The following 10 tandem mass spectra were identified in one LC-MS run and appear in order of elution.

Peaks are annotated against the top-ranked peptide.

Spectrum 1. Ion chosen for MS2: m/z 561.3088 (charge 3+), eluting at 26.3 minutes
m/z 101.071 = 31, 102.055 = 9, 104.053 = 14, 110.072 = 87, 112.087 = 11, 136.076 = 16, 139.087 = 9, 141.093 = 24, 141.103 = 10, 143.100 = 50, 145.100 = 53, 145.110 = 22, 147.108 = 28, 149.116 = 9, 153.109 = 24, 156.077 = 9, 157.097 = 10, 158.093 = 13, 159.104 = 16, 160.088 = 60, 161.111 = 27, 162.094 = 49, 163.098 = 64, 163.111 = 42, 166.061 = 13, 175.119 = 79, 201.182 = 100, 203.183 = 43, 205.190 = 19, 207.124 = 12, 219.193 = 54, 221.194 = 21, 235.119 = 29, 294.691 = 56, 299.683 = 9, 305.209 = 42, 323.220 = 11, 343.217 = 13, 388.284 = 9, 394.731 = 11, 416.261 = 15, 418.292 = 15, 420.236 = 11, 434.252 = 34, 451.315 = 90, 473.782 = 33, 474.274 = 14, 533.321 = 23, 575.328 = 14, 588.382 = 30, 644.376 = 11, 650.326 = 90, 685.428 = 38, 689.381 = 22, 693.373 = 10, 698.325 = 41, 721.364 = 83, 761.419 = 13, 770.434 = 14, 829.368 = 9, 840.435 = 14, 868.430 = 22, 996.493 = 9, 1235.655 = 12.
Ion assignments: 101.071 [imm. Q], 102.055 [imm. E], 110.072 [imm. H], 294.691 [y2(2+)], 305.209 [whole tag], 343.217 [y3(2+)], 434.252 [b1], 451.315 [y1], 588.382 [y2], 650.326 [b3], 685.428 [y3], 693.373 [a4], 721.364 [b4], 840.435 [a5], 868.430 [b5], 996.493 [b6]
Top candidate: [iTRAQ8plex]-ETDAFQPHK[iTRAQ8plex] with an M+1 precursor - secure
Calculated mass: 1679.9092 Da
Source protein: Nidogen-1 (NID1, P14543)
Residues: 1183-1191

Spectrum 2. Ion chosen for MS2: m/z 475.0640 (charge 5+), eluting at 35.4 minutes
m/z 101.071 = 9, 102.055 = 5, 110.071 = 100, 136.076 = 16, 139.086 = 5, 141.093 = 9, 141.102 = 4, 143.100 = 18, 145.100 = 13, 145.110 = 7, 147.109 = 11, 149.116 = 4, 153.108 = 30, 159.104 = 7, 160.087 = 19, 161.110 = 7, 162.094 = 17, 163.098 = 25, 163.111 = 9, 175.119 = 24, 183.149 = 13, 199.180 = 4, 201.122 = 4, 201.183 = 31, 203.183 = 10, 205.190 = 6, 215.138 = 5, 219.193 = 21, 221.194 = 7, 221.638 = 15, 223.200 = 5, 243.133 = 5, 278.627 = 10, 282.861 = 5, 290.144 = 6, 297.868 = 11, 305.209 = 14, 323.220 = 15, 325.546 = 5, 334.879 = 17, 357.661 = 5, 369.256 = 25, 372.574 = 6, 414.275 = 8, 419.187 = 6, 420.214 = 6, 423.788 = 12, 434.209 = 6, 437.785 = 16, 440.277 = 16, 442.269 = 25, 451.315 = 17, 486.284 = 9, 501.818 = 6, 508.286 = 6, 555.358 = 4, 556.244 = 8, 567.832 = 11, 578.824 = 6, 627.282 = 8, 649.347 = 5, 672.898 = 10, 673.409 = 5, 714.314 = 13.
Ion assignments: 101.071 [imm. Q], 102.055 [imm. E], 110.071 [imm. H], 175.119 [y1], 278.627 [y4(2+)], 290.144 [y2], 305.209 [whole tag], 334.879 [b3(3+)], 357.661 [y6(2+)], 369.256 [b1(2+)], 372.574 [b4(3+)], 419.187 [y3], 437.785 [b2(2+)], 501.818 [b3(2+)], 556.244 [y4], 627.282 [y5], 714.314 [y6]
Top candidate: [iTRAQ8plex]-K[iTRAQ8plex]HQLLEADISAHEDR with an M+1 precursor - secure
Calculated mass: 2369.2913 Da
Source protein: Spectrin alpha chain, non-erythrocytic 1 (SPTAN1, Q13813)
Residues: 1699-1713

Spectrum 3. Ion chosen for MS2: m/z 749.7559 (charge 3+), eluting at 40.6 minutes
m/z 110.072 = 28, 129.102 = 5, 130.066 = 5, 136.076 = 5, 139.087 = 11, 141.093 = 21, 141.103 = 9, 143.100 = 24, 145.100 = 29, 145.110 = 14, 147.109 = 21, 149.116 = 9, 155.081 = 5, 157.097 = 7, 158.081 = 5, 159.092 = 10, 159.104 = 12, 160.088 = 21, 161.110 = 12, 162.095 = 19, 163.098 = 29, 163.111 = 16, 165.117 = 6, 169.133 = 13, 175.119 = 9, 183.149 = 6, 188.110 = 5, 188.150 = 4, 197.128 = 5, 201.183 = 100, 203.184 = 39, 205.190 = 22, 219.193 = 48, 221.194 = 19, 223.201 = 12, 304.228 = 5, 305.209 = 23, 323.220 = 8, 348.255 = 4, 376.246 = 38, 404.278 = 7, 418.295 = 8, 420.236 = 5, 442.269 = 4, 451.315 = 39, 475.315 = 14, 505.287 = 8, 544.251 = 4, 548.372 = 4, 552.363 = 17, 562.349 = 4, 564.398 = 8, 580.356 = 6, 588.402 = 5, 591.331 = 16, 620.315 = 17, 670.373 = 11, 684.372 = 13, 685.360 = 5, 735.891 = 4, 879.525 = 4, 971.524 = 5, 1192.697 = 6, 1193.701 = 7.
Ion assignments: 159.092 [imm. W], 305.209 [whole tag], 348.255 [a1], 376.246 [b1], 451.315 [y1], 505.287 [b2], 552.363 [y2], 591.331 [b5(2+)], 620.315 [b3], 684.372 [b6(2+)], 879.525 [y5]
Top candidate: [iTRAQ8plex]-AEDK[iTRAQ8plex]EWMPVTK[iTRAQ8plex] with an M+1 precursor - secure
Calculated mass: 2245.2545 Da
Source protein: Small ribosomal subunit protein uS5 (RPS2, P15880)
Residues: 55-65

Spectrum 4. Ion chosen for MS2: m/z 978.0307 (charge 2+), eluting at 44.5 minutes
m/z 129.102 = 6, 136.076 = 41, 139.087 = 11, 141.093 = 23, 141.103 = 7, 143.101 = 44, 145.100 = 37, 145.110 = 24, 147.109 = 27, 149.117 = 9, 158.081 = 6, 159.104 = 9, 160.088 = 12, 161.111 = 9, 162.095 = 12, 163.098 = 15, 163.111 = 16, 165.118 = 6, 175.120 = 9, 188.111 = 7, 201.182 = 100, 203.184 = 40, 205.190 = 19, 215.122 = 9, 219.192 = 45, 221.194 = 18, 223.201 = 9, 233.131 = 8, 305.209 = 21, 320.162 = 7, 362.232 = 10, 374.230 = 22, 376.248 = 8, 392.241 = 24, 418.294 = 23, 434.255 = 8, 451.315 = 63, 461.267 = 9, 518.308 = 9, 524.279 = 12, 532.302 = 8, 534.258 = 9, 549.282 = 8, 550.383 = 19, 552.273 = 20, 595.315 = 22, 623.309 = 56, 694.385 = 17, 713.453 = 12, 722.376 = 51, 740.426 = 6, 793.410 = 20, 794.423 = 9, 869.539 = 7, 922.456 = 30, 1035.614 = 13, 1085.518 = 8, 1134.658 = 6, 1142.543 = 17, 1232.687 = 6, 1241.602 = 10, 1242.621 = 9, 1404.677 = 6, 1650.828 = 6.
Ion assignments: 136.076 [imm. Y], 305.209 [whole tag], 392.241 [b1], 451.315 [y1], 524.279 [a2], 534.258 [b2-18], 550.383 [y2], 552.273 [b2], 595.315 [a3], 623.309 [b3], 694.385 [a4], 713.453 [y3], 722.376 [b4], 793.410 [b5], 869.539 [y5], 922.456 [b6], 1085.518 [b7], 1142.543 [b8], 1232.687 [y8], 1241.602 [b9], 1404.677 [b10]
Top candidate: [iTRAQ8plex]-SC[Carbamidomethyl]AVAEYGVYVK[iTRAQ8plex] with an M+1 precursor - secure
Calculated mass: 1953.0491 Da

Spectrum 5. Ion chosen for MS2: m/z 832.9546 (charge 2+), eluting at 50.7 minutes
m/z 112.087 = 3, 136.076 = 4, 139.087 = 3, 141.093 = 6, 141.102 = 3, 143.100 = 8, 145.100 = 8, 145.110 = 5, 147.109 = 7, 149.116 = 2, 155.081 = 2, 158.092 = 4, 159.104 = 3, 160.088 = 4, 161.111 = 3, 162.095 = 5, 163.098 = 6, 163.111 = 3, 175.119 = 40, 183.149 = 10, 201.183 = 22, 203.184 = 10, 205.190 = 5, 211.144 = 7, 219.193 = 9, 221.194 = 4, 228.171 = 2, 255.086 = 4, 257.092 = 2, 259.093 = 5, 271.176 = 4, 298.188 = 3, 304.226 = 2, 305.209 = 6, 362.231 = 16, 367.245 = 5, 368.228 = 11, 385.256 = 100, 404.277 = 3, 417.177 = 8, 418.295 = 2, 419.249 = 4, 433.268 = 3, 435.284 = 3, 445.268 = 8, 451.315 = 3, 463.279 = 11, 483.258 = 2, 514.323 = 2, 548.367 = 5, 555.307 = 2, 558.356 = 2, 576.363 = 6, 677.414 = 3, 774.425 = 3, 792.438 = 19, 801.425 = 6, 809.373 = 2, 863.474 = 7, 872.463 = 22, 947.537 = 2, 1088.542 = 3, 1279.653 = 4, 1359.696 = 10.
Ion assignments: 112.087 [imm. R-17], 155.081 [internal PG], 158.092 [y1-17], 175.119 [y1], 183.149 [internal PL-28], 211.144 [internal PL], 271.176 [y2-17], 362.231 [b1], 367.245 [y3-18], 368.228 [y3-17], 385.256 [y3], 417.177 [internal PGFD], 435.284 [a2], 445.268 [b2-18], 463.279 [b2], 483.258 [y4-17], 548.367 [a3], 558.356 [b3-18], 576.363 [b3], 677.414 [b4], 774.425 [b5-18], 792.438 [b5], 801.425 [y7], 863.474 [b6], 872.463 [y8], 1088.542 [y10], 1279.653 [b10]
Top candidate: [iTRAQ8plex]-GTITDAPGFDPLR with an M+1 precursor - secure
Calculated mass: 1662.8884 Da
Source protein: Annexin A11 (ANXA11, P50995)
Residues: 192-204

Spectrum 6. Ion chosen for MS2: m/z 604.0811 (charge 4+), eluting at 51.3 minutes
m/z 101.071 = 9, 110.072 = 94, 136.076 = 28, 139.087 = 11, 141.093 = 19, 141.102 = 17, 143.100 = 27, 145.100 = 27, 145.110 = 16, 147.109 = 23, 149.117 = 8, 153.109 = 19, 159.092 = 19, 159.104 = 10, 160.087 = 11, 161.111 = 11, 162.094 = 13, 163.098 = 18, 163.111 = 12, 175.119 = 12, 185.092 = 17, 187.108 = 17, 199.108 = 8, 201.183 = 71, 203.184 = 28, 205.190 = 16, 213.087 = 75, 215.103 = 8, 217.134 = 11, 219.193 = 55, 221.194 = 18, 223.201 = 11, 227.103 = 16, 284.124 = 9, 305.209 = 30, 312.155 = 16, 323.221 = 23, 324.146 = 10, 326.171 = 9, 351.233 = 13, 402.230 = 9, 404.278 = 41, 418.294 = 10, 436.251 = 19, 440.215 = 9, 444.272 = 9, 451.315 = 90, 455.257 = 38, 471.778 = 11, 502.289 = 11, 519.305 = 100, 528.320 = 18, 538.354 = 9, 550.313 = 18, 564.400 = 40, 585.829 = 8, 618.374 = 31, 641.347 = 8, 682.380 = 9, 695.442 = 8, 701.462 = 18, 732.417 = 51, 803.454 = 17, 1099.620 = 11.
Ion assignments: 101.071 [imm. Q], 110.072 [imm. H], 159.092 [imm. W], 284.124 [internal APD], 305.209 [whole tag], 312.155 [internal PDV], 351.233 [y3(2+)], 404.278 [b1], 440.215 [internal PDVQ], 444.272 [y4(2+)], 451.315 [y1], 519.305 [b2], 550.313 [y6(2+)], 564.400 [y2], 585.829 [y7(2+)], 618.374 [b3], 641.347 [y8-17(2+)], 701.462 [y3], 732.417 [b4], 803.454 [b5], 1099.620 [y6]
Top candidate: [iTRAQ8plex]-VDVNAPDVQAPDWHLK[iTRAQ8plex] with an M+1 precursor - probable
Calculated mass: 2411.3059 Da
Source protein: Neuroblast differentiation-associated protein AHNAK (AHNAK, Q09666)
Residues: 2494-2509

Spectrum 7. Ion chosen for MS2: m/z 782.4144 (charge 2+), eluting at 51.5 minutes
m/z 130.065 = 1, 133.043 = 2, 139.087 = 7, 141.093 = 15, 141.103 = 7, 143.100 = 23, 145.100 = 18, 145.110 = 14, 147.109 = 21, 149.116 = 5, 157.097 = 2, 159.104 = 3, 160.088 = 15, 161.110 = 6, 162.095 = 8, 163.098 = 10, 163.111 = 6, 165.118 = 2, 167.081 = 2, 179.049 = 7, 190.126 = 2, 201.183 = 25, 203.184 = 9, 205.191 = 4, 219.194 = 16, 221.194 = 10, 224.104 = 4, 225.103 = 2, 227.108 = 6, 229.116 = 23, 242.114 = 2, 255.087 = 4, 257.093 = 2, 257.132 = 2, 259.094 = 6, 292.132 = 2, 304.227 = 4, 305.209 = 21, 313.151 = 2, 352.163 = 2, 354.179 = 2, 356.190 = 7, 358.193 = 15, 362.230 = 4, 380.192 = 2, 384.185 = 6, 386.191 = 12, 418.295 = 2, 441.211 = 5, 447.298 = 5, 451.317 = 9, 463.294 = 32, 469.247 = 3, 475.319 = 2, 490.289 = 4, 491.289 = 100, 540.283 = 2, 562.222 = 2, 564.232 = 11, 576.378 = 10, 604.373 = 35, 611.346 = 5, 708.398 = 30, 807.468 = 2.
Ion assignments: 133.043 [imm. C(cam)], 451.317 [y1], 463.294 [a1], 491.289 [b1], 611.346 [y2], 708.398 [y3]
Top candidate: [iTRAQ8plex]-WDFTPC[Carbamidomethyl]K[iTRAQ8plex] with an M+2 precursor - probable
Calculated mass: 1560.8220 Da
Source protein: V-type proton ATPase catalytic subunit A (ATP6V1A, P38606)
Residues: 133-139

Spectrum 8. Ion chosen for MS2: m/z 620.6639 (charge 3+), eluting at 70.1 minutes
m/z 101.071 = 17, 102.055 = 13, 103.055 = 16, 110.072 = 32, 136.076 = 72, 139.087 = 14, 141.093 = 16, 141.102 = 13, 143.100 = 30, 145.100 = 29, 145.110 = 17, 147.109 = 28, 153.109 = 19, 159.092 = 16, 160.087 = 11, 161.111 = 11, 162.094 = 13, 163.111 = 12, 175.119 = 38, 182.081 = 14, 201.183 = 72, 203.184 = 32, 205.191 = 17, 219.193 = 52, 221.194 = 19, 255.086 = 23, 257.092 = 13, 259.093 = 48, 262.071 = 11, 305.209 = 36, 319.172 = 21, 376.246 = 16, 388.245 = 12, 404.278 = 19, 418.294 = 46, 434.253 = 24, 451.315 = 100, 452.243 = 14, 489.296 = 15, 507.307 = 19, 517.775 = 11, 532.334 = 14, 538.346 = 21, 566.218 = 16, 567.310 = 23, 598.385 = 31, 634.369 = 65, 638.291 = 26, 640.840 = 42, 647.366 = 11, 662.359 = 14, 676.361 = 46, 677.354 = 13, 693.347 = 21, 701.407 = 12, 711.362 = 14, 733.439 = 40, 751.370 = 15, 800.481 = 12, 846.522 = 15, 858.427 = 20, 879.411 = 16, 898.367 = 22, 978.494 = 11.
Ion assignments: 101.071 [imm. Q], 175.119 [y1], 418.294 [b1], 566.218 [y4], 634.369 [b3], 733.439 [b4], 846.522 [b5], 898.367 [y7]
Top candidate: [iTRAQ8plex]-ITDVIIGFQAC[Carbamidomethyl]C[Carbamidomethyl]R with an M+3 precursor - secure
Calculated mass: 1855.9591 Da
Source protein: Myosin-9 (MYH9, P35579)
Residues: 779-791

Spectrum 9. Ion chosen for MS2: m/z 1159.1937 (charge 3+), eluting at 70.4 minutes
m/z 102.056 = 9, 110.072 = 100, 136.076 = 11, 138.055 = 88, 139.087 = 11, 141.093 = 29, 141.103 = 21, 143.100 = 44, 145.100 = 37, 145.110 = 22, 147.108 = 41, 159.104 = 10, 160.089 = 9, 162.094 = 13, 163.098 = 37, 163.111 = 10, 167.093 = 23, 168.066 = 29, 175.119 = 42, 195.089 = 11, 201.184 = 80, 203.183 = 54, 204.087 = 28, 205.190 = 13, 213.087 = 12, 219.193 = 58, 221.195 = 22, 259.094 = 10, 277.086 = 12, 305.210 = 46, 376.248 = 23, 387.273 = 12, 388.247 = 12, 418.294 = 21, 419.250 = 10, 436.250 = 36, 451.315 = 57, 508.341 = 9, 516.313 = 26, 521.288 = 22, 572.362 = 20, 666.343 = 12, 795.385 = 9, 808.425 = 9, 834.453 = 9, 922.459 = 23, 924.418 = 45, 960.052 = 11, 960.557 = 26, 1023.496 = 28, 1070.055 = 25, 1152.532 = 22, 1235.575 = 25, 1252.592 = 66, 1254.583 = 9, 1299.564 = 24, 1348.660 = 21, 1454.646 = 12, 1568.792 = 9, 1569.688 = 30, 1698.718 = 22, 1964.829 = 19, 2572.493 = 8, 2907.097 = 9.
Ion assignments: 102.056 [imm. E], 110.072 [imm. H], 136.076 [imm. Y], 175.119 [y1], 305.210 [whole tag], 387.273 [y3], 436.250 [b1], 516.313 [y4], 666.343 [b3], 795.385 [b4], 808.425 [y6], 922.459 [y7], 924.418 [b5], 1023.496 [b6], 1152.532 [b7], 1235.575 [y10-17], 1252.592 [y10], 1299.564 [b8], 1348.660 [b9-64], 1454.646 [y12], 1569.688 [y13], 1698.718 [y14]
Top candidate: [iTRAQ8plex]-MTEEEVEM[Oxidation]LVAGHEDSN[Deamidated]GC[Carbamidomethyl]INYEELVR with an M+1 precursor - probable
Calculated mass: 3473.5580 Da
Source protein: Isoform Smooth muscle of Myosin light polypeptide 6 (MYL6, P60660-2)
Residues: 120-146

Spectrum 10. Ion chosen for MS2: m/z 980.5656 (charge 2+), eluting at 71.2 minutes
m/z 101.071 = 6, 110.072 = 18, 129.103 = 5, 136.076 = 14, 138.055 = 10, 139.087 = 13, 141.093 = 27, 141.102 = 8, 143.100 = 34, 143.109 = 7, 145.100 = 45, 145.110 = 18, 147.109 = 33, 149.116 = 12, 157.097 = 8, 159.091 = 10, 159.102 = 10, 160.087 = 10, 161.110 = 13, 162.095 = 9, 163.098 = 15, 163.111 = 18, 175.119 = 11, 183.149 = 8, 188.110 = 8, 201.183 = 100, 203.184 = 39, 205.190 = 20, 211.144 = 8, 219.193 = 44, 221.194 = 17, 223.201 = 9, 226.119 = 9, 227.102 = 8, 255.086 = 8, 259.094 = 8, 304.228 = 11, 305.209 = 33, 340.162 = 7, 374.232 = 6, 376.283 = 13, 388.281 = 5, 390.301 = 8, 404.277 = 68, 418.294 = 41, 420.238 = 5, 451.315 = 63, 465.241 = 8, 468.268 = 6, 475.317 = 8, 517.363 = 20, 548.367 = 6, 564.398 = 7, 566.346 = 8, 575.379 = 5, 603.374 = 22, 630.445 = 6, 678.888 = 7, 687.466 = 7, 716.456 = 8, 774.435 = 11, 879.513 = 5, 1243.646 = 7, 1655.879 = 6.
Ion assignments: 305.209 [whole tag], 376.283 [a1], 404.277 [b1], 451.315 [y1], 517.363 [b2], 566.346 [y2], 630.445 [b3], 687.466 [b4]
Top candidate: [iTRAQ8plex]-VIIGLAFDC[Carbamidomethyl]VDK[iTRAQ8plex] with an M+2 precursor - secure
Calculated mass: 1957.1168 Da
Source protein: Nidogen-1 (NID1, P14543)
Residues: 979-990

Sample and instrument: Material from Homo sapiens was analysed. Sample conditions: material: uterosacral ligament connective tissue. Enzymatic digestion was performed using trypsin. MS instrument: Q Exactive.